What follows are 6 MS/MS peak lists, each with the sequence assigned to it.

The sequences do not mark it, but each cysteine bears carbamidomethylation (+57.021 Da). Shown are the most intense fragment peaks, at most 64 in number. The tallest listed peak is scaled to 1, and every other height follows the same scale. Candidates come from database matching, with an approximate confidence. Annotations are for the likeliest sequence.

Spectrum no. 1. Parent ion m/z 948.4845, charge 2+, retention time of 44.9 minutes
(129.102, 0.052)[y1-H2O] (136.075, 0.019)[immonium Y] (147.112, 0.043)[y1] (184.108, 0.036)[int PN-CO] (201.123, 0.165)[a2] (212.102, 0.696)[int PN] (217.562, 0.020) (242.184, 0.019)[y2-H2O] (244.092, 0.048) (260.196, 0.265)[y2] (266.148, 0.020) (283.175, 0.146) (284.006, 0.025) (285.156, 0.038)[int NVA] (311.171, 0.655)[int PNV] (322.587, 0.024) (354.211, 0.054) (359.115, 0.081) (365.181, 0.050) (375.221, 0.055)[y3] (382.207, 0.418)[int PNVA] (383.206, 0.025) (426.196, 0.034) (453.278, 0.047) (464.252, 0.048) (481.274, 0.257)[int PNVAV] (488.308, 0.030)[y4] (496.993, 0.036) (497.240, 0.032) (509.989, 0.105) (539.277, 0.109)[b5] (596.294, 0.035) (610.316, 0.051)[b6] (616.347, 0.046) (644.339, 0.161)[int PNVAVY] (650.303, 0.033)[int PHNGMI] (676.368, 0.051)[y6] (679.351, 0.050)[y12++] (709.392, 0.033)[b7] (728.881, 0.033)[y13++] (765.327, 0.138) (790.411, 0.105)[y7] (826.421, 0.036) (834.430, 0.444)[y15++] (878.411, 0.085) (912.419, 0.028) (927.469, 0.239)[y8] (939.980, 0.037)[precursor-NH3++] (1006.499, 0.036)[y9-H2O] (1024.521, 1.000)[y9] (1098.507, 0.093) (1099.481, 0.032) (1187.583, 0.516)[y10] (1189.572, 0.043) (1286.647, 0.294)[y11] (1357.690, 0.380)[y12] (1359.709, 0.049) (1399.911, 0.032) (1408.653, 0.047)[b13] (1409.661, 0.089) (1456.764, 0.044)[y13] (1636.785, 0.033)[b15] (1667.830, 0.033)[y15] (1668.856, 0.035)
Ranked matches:
1. DIPNVAVYPHNGMIDLK (99%)
Theoretical neutral mass: 1894.9611 Da; Protein's organism: Homo sapiens; Stretches of unproven order: D1-I2, P3-N4, G12-M13

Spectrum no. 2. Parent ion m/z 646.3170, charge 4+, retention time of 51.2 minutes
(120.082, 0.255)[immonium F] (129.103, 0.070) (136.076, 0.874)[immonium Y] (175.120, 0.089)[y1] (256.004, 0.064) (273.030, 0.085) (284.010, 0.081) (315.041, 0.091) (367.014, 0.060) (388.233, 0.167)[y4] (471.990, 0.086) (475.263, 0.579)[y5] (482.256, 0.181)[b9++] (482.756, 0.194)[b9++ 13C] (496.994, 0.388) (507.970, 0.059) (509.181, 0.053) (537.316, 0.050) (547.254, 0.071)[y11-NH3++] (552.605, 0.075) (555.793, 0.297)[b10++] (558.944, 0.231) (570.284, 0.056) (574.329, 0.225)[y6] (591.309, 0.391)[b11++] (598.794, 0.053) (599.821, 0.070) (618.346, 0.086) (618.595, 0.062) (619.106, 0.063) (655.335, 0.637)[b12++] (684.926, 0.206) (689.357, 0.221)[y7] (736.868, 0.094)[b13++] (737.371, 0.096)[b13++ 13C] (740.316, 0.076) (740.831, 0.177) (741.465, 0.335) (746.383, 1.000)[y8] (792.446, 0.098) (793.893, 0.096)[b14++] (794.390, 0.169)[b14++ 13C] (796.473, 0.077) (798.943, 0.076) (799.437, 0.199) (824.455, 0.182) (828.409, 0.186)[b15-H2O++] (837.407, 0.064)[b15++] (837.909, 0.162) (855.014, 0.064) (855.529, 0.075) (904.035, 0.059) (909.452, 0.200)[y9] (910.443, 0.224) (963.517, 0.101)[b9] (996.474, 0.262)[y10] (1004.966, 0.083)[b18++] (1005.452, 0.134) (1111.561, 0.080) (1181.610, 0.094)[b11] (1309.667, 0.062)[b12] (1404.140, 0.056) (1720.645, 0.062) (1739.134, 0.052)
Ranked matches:
1. GLHRPVSTDFAQYNSYGDVSGGVR (99%)
Theoretical neutral mass: 2581.2310 Da; Protein's organism: Homo sapiens; Stretches of unproven order: G1-D9, G21-V23

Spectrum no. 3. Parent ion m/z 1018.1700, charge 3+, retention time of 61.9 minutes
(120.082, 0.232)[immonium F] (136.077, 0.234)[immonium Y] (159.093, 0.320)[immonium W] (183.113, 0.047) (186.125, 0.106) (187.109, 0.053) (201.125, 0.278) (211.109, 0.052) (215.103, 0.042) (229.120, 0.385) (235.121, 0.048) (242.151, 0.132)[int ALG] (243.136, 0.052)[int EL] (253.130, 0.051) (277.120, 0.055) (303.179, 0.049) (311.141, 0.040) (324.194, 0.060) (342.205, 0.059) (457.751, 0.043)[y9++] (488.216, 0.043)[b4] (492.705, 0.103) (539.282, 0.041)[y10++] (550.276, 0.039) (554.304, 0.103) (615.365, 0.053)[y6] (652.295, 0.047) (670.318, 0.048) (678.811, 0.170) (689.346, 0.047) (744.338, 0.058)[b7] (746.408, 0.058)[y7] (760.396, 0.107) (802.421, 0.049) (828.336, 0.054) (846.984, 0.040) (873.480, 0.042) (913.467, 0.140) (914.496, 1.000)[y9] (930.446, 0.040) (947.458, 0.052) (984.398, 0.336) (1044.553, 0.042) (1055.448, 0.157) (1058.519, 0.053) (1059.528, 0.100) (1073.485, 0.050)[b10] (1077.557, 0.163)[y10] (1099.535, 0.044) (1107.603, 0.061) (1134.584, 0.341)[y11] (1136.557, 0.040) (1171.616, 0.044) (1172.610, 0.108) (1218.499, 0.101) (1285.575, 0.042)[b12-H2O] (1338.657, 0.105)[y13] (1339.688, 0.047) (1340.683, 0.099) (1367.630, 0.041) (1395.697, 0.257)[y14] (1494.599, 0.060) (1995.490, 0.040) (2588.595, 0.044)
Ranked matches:
1. WTEAGAQSELETALGIGGFGYPAMAAINAR (90%)
Theoretical neutral mass: 3051.4760 Da; Protein's organism: Homo sapiens; Stretches of unproven order: W1-A4, G5-Q7, S8-L10, E11-I16, G18-F19, P22-A23, A25-R30

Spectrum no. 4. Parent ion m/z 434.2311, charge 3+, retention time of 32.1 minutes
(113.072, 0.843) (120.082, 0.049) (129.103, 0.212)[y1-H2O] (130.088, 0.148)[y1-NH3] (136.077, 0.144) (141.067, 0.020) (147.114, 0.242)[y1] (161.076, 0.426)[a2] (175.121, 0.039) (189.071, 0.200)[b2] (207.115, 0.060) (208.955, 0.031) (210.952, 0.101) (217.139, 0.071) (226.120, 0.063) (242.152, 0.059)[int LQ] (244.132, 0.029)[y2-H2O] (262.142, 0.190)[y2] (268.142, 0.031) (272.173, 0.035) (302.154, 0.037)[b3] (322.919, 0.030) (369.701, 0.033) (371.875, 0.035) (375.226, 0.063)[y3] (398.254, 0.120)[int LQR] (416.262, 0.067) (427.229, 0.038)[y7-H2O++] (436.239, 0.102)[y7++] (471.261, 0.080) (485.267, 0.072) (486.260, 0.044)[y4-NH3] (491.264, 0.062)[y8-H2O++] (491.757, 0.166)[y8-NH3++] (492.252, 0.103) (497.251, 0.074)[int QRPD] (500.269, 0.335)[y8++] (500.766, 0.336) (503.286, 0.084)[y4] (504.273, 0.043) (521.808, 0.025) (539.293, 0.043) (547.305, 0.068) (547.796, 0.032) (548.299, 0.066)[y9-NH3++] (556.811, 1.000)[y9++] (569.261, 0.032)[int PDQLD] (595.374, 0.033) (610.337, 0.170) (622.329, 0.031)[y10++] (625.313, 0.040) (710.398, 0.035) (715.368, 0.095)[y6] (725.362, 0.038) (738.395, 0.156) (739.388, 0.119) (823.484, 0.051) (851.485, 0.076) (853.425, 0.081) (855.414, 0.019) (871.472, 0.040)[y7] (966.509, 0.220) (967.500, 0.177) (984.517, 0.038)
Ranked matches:
1. GMLQRPDQLDK (99%)
Theoretical neutral mass: 1299.6605 Da; Protein's organism: Homo sapiens; Stretches of unproven order: P6-D7

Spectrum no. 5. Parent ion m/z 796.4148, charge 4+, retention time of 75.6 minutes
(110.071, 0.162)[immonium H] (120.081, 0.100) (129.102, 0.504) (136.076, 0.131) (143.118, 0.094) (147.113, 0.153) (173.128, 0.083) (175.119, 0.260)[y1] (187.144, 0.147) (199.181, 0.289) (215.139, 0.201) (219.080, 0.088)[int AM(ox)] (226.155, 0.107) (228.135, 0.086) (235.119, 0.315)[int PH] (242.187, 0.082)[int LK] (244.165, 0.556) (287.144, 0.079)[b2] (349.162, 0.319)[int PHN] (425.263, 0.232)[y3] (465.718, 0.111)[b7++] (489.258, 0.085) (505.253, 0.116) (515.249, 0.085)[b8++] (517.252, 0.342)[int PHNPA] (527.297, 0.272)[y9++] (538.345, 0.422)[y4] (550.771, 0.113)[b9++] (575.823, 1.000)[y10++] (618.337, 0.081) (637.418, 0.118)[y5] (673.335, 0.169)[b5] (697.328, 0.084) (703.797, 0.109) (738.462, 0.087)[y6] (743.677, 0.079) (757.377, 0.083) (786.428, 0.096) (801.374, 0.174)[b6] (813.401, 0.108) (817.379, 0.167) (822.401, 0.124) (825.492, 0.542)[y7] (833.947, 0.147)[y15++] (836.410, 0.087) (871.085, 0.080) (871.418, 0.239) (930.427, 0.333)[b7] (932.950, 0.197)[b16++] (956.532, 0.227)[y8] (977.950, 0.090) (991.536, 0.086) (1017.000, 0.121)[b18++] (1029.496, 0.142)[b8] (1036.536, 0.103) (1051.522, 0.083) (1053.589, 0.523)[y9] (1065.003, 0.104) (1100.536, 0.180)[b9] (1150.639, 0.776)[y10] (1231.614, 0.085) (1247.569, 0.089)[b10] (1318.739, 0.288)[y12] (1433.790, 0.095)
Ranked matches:
1. (ac)-MLKEEQEVAM(ox)LGVPHNPAPPMSTVIHIR (90%)
Theoretical neutral mass: 3181.6086 Da; Protein's organism: Homo sapiens; Stretches of unproven order: M1-L2, K3-E5, L11-V13, P14-N16, P17-A18, H26-I27

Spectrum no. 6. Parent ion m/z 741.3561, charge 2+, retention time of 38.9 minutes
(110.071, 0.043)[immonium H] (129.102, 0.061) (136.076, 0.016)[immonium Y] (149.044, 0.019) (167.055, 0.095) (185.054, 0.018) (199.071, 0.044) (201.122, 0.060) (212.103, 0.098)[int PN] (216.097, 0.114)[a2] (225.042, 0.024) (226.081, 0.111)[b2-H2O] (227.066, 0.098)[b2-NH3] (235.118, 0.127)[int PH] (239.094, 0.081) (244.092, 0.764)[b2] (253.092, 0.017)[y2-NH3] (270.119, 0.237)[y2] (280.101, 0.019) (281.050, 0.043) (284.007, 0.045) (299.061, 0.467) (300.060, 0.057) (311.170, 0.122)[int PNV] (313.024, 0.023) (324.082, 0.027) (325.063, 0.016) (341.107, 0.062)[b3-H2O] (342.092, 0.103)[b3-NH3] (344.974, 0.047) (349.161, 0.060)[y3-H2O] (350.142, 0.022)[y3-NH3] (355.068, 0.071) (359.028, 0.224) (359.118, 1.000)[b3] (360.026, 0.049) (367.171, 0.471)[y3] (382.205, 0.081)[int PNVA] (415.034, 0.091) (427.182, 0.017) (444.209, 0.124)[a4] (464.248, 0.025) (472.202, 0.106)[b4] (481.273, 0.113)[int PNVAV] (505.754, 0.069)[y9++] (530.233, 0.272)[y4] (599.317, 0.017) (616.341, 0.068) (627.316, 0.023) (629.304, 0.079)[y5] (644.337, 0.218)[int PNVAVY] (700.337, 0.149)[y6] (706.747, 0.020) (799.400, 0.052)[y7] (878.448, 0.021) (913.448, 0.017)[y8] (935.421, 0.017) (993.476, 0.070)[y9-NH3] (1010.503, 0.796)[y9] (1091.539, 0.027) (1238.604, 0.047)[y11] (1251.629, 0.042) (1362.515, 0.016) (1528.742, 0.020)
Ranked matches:
1. NEDIPNVAVYPHN (99%)
Theoretical neutral mass: 1480.6947 Da; Protein's organism: Homo sapiens; Stretches of unproven order: N1-E2, H12-N13

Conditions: Source species: Homo sapiens. MS2 fragmentation method: HCD.